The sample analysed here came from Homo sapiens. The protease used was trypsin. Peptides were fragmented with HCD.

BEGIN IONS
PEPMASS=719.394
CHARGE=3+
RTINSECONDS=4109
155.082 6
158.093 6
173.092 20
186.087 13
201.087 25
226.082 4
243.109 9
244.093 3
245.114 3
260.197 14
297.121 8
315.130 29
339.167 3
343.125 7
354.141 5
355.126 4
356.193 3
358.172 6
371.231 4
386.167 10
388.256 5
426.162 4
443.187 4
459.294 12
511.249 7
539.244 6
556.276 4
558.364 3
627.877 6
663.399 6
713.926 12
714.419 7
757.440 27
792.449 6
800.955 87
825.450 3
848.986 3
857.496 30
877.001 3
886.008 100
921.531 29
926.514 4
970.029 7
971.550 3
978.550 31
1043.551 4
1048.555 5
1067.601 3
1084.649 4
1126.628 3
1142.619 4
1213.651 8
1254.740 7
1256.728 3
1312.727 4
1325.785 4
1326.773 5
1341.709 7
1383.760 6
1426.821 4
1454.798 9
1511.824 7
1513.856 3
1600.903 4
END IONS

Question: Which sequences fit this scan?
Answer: AENAGLSSTAGLLREQVAQLK
Confidence in the match: 99%
Not ruled out: none found

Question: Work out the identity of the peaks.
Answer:
158.093,int(NA-28)
173.092,a2
186.087,int(NA)
201.087,b2
226.082,int(EN-18)
243.109,int(NAG)
244.093,int(EN)
260.197,y2
297.121,b3-18
315.130,b3
356.193,int(NAGL)
358.172,a4
371.231,y3-17
386.167,b4
388.256,y3
426.162,b5-17
443.187,b5
459.294,y4
539.244,b6-17
556.276,b6
558.364,y5
627.877,y11^2+
663.399,y12^2+
713.926,y13^2+
757.440,y14^2+
792.449,y15-17^2+
800.955,y15^2+
848.986,y16-17^2+
857.496,y16^2+
877.001,y17-18^2+
886.008,y17^2+
921.531,y18^2+
970.029,y19-17^2+
971.550,y8
978.550,y19^2+
1084.649,y9
1254.740,y11
1325.785,y12
1341.709,b14
1426.821,y13
1513.856,y14
1600.903,y15

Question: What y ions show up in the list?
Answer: y2, y3, y4, y5, y8, y9, y11, y12, y13, y14, y15, y16, y17, y18 and y19.

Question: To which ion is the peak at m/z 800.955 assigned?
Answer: The ion at m/z 800.955 is y15^2+, corresponding to the last 15 residues (SSTAGLLREQVAQLK), charge 2+.

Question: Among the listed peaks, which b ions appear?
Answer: b2, b3, b4, b5, b6 and b14.